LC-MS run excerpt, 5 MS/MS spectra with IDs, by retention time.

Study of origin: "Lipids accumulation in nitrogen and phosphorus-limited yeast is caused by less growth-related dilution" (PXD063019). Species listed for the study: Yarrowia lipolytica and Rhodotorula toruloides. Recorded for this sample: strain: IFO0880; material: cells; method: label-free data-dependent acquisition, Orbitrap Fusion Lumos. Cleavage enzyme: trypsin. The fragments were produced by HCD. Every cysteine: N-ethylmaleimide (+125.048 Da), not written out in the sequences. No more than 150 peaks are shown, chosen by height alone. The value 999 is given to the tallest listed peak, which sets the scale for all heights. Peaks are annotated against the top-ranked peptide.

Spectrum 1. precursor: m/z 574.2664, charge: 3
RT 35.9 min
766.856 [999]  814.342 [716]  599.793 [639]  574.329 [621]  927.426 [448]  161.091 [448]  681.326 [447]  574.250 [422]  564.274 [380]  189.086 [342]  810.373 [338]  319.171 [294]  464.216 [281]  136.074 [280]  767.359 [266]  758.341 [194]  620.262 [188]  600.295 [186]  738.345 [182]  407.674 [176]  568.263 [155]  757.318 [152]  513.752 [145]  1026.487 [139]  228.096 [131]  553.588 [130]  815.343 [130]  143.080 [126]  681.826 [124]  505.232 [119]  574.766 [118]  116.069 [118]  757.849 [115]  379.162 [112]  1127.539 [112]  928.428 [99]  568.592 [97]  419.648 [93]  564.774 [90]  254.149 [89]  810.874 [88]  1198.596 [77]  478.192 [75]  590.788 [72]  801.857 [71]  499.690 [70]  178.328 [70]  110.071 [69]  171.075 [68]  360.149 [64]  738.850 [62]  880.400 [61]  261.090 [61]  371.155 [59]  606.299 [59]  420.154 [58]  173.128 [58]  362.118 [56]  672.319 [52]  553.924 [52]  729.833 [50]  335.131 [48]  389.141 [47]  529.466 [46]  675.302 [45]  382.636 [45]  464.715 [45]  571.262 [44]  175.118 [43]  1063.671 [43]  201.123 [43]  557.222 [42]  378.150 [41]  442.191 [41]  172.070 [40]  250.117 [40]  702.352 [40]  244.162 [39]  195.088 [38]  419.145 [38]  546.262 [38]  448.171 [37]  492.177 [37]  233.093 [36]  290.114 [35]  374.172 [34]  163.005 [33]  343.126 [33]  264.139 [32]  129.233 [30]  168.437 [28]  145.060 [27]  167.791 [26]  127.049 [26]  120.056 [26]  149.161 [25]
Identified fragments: 175.118 = y1 +R; 319.171 = y3 +SG; 505.232 = y5 +AD; 620.262 = y6 +D; 757.318 = y7 +H; 379.162 = y7++; 814.342 = y8 +G; 407.674 = y8++; 927.426 = y9 +I; 464.216 = y9++; 1026.487 = y10 +V; 513.752 = y10++; 1127.539 = y11 +T; 564.274 = y11++; 599.793 = y12++ +A; 681.326 = y13++ +Y; 738.345 = y14++ +N; 766.856 = y15++ +G; 810.373 = y16++ +S; 189.086 = b2 +TS; 360.149 = b4 +GN; 590.788 = y12-H2O++; 672.319 = y13-H2O++; 729.833 = y14-NH3++; 757.849 = y15-H2O++; 758.341 = y15-NH3++; 801.857 = y16-NH3++; 171.075 = b2-H2O; 228.096 = b3-H2O; 343.126 = b4-NH3; 161.091 = a2; 568.263 = prec-H2O+++; 127.049 = internal SG-H2O; 145.060 = internal SG; 172.070 = internal GN; 173.128 = internal TV-CO; 195.088 = internal GH; 201.123 = internal TV; 335.131 = internal GNY; 110.071 = immonium H; 136.074 = immonium Y; 464.715 = y9++ isotope; 564.774 = y11++ isotope; 568.592 = prec-H2O+++ isotope; 600.295 = y12++ isotope; 681.826 = y13++ isotope; 738.850 = y14++ isotope; 767.359 = y15++ isotope; 810.874 = y16++ isotope; 815.343 = y8 isotope; 928.428 = y9 isotope
Peptide: TSGNYATVIGHDADSGR
Estimated confidence: very high, 99%
Mods: none | Elemental formula: C70H109N23O28 | Bonds covered: 14 of 16 | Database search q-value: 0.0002

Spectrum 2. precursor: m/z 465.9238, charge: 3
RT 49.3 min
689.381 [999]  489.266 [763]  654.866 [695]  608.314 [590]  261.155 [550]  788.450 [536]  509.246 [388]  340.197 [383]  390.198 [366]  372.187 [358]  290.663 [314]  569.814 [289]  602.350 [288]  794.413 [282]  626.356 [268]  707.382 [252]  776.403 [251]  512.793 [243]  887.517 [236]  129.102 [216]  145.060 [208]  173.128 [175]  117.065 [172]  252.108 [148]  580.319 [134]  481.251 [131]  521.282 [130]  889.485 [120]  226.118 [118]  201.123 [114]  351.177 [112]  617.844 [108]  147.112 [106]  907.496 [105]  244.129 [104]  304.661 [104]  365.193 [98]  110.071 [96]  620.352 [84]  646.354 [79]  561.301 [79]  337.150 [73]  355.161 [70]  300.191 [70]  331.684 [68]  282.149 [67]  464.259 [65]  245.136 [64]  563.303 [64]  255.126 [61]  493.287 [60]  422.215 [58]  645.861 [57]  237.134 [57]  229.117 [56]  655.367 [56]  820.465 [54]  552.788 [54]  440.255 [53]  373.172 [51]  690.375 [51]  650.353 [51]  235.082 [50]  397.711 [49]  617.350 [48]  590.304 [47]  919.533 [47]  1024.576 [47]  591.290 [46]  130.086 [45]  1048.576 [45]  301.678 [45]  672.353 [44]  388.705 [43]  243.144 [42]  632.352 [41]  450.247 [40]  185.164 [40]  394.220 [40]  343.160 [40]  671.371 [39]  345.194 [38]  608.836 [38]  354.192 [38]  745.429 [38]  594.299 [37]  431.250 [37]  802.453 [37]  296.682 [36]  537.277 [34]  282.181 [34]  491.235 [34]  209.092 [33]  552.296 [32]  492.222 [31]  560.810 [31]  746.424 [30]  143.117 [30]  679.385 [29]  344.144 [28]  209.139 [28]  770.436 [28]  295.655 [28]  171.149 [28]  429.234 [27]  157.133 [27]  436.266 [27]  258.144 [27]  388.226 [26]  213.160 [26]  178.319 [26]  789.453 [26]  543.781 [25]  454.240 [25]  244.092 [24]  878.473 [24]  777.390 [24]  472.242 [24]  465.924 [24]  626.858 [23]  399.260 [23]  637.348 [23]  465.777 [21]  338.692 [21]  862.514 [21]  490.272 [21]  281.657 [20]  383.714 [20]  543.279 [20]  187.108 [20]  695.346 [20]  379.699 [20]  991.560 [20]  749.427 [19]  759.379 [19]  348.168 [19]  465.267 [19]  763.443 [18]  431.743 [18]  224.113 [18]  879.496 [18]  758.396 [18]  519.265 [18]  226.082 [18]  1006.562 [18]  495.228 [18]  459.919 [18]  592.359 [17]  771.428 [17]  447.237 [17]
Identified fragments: 147.112 = y1 +K; 261.155 = y2 +N; 390.198 = y3 +E; 489.266 = y4 +V; 245.136 = y4++; 602.350 = y5 +L; 301.678 = y5++; 689.381 = y6 +S; 345.194 = y6++; 788.450 = y7 +V; 887.517 = y8 +V; 1024.576 = y9 +H; 512.793 = y9++; 569.814 = y10++ +N; 626.356 = y11++ +L; 654.866 = y12++ +G; 145.060 = b2 +SG; 258.144 = b3 +L; 372.187 = b4 +N; 509.246 = b5 +H; 255.126 = b5++; 608.314 = b6 +V; 304.661 = b6++; 707.382 = b7 +V; 354.192 = b7++; 794.413 = b8 +S; 397.711 = b8++; 907.496 = b9 +L; 1006.562 = b10 +V; 129.102 = y1-H2O; 130.086 = y1-NH3; 243.144 = y2-H2O; 244.129 = y2-NH3; 373.172 = y3-NH3; 472.242 = y4-NH3; 671.371 = y6-H2O; 672.353 = y6-NH3; 770.436 = y7-H2O; 771.428 = y7-NH3; 560.810 = y10-H2O++; 561.301 = y10-NH3++; 617.350 = y11-H2O++; 617.844 = y11-NH3++; 645.861 = y12-H2O++; 646.354 = y12-NH3++; 355.161 = b4-NH3; 491.235 = b5-H2O; 492.222 = b5-NH3; 590.304 = b6-H2O; 591.290 = b6-NH3; 295.655 = b6-H2O++; 776.403 = b8-H2O; 777.390 = b8-NH3; 388.705 = b8-H2O++; 889.485 = b9-H2O; 117.065 = a2; 481.251 = a5; 580.319 = a6; 679.385 = a7; 459.919 = prec-H2O+++; 465.924 = prec+++; 173.128 = internal SL-CO; 185.164 = internal LV-CO; 187.108 = internal VS; 201.123 = internal SL; 209.139 = internal HV-CO; 213.160 = internal LV; 224.113 = internal NH-CO; 226.082 = internal EN-H2O; 229.117 = internal VE; 237.134 = internal HV; 244.092 = internal EN; 252.108 = internal NH; 282.181 = internal VSL-H2O; 300.191 = internal VSL; 343.160 = internal VEN; 351.177 = internal NHV; 365.193 = internal LNH; 399.260 = internal VVSL; 422.215 = internal GLNH; 429.234 = internal SLVE; 450.247 = internal NHVV; 464.259 = internal LNHV; 110.071 = immonium H; 490.272 = y4 isotope; 626.858 = y11++ isotope; 655.367 = y12++ isotope; 789.453 = y7 isotope
Peptide: SGLNHVVSLVENK
Estimated confidence: very high, 99%
Mods: none | Elemental formula: C60H102N18O20 | Bonds covered: 12 of 12 | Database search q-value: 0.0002

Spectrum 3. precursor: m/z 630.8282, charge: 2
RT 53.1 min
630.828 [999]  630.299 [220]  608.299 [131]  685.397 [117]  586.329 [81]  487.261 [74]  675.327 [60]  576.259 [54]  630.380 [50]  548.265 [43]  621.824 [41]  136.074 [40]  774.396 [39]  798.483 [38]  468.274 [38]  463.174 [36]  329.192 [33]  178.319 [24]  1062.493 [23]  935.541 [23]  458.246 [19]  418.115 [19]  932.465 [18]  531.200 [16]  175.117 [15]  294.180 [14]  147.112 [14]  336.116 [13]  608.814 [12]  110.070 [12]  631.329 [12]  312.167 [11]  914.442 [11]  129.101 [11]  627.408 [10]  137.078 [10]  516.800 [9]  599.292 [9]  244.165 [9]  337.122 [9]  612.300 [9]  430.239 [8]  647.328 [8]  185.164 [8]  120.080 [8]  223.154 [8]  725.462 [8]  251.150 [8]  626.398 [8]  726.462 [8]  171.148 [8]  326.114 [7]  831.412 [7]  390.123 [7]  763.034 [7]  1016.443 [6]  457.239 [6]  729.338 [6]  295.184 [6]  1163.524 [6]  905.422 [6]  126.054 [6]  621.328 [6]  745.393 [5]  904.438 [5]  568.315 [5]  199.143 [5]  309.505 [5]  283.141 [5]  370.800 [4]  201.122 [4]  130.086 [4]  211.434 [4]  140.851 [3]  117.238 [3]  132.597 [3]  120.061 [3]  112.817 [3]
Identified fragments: 175.117 = y1 +R; 329.192 = y3 +PG; 430.239 = y4 +T; 487.261 = y5 +G; 586.329 = y6 +V; 685.397 = y7 +V; 798.483 = y8 +I; 935.541 = y9 +H; 468.274 = y9++; 516.800 = y10++ +P; 326.114 = b2 +CP; 463.174 = b3 +H; 576.259 = b4 +I; 675.327 = b5 +V; 774.396 = b6 +V; 831.412 = b7 +G; 932.465 = b8 +T; 312.167 = y3-NH3; 568.315 = y6-H2O; 548.265 = a4; 647.328 = a5; 621.824 = prec-H2O++; 630.828 = prec++; 171.148 = internal VV-CO; 199.143 = internal VV; 223.154 = internal HI-CO; 251.150 = internal HI; 110.070 = immonium H; 631.329 = prec++ isotope
Peptide: CPHIVVGTPGR
Estimated confidence: very high, 99%
Mods: only the fixed ones | Elemental formula: C55H89N17O15S | Bonds covered: 9 of 10 | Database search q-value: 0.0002

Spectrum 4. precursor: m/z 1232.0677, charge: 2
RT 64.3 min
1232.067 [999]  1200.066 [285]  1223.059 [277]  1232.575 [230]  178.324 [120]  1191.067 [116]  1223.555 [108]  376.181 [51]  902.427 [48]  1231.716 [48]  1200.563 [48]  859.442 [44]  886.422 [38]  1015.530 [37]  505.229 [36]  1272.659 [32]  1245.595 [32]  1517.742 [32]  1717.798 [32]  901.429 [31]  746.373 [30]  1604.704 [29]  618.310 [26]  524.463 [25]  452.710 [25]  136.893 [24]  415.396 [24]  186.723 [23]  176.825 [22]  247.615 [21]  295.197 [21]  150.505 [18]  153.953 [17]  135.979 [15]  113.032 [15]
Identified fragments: 376.181 = y3 +NDK; 505.229 = y4 +E; 618.310 = y5 +L; 746.373 = y6 +Q; 859.442 = y7 +I; 1015.530 = y9 +GV; 886.422 = y15++; 1604.704 = b14; 1717.798 = b15 +I; 1200.066 = prec-CH4SO++; 1223.059 = prec-H2O++; 1232.067 = prec++; 1200.563 = prec-CH4SO++ isotope; 1223.555 = prec-H2O++ isotope; 1232.575 = prec++ isotope
Peptide: EGNDLYHEM[+15.9949]IETGVIQLENDK
Estimated confidence: high, 90%
Mods: oxidation on M9 | Elemental formula: C104H163N27O40S | Bonds covered: 7 of 20 | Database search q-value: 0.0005

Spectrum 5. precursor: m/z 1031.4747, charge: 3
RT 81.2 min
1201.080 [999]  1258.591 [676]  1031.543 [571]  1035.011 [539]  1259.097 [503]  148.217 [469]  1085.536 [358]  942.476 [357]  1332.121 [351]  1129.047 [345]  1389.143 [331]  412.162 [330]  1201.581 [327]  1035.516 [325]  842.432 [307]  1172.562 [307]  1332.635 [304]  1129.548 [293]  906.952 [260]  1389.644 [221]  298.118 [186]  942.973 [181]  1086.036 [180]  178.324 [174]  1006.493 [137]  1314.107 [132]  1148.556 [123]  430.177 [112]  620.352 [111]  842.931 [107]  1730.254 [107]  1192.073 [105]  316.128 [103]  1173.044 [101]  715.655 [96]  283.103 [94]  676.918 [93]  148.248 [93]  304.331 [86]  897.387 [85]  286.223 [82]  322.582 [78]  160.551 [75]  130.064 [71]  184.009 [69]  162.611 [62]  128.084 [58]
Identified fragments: 620.352 = y10++; 842.432 = y15++; 906.952 = y16++ +E; 942.476 = y17++ +A; 1006.493 = y18++ +Q; 1035.011 = y19++ +G; 1085.536 = y20++ +T; 1129.047 = y21++ +S; 1172.562 = y22++ +S; 1201.080 = y23++ +G; 1258.591 = y24++ +D; 1332.121 = y25++ +F; 1389.143 = y26++ +N; 316.128 = b2 +EW; 430.177 = b3 +N; 1192.073 = y23-H2O++; 298.118 = b2-H2O; 412.162 = b3-H2O; 842.931 = y15++ isotope; 942.973 = y17++ isotope; 1035.516 = y19++ isotope; 1086.036 = y20++ isotope; 1129.548 = y21++ isotope; 1201.581 = y23++ isotope; 1259.097 = y24++ isotope; 1389.644 = y26++ isotope
Peptide: EWNFDGSSTGQAEGANSDVFLRPAAYFR
Estimated confidence: high, 90%
Mods: none | Elemental formula: C137H194N38O45 | Bonds covered: 13 of 27 | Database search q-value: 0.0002